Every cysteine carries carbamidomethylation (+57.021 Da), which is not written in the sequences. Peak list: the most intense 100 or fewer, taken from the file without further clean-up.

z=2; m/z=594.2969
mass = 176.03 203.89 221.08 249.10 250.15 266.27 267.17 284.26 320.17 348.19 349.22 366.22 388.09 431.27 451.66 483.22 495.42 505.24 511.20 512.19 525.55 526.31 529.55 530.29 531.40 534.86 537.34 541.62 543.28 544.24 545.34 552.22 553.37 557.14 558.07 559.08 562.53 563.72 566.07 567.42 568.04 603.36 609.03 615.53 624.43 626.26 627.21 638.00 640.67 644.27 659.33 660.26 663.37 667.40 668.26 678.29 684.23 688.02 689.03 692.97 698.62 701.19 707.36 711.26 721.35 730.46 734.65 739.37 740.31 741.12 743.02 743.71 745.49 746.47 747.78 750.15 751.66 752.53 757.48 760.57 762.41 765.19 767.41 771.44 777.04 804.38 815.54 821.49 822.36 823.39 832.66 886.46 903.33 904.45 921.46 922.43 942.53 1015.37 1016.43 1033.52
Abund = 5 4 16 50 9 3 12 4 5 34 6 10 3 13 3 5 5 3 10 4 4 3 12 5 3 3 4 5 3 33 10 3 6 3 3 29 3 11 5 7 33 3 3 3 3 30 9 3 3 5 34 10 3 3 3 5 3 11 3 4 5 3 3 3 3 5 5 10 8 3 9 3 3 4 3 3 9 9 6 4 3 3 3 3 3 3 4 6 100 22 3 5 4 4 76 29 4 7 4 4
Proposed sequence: EHVYDLFEK(+8)
Estimated probability: 99%
Runners-up: none found
Modifications: a heavy SILAC label on K9
Formula: C49[13C]6H78N10[15N]2O17
Monoisotopic mass: 1186.5750 Da
Precursor mass error: +3.6 ppm
Explained intensity: 56%
Protein: Spliceosome associated factor 3, U4/U6 recycling protein (SART3, Q15020)
Stretches of unproven order: E1-H2
Labelled peaks: 249.10: b2-H2O+; 267.17: b2+ or y2-NH3+; 284.26: y2+; 348.19: b3-H2O+; 366.22: b3+; 431.27: y3+; 511.20: b4-H2O+; 512.19: b4-H2O+ isotope; 544.24: y4+; 545.34: y4+ isotope; 626.26: b5-H2O+; 627.21: b5-H2O+ isotope; 644.27: b5+; 659.33: y5+; 660.26: y5+ isotope; 739.37: b6-H2O+; 804.38: y6-H2O+; 822.36: y6+; 823.39: y6+ isotope; 886.46: b7-H2O+; 921.46: y7+; 922.43: y7+ isotope; 1033.52: b8+

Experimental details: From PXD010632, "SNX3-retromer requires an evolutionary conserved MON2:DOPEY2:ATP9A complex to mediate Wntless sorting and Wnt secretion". Origin (species): Homo sapiens. Conditions of this sample: strain: RPE-1; material: cell lysate; extract: GFP nanotrap immunoprecipitation; silac channels: GFP (light), GFP-SNX3 (medium), GFP-SNX12 (heavy). For digestion, trypsin was used. Instrument and fragmentation method: LTQ Orbitrap Velos, CID. MS2 resolution: low (0.5 m/z tolerance).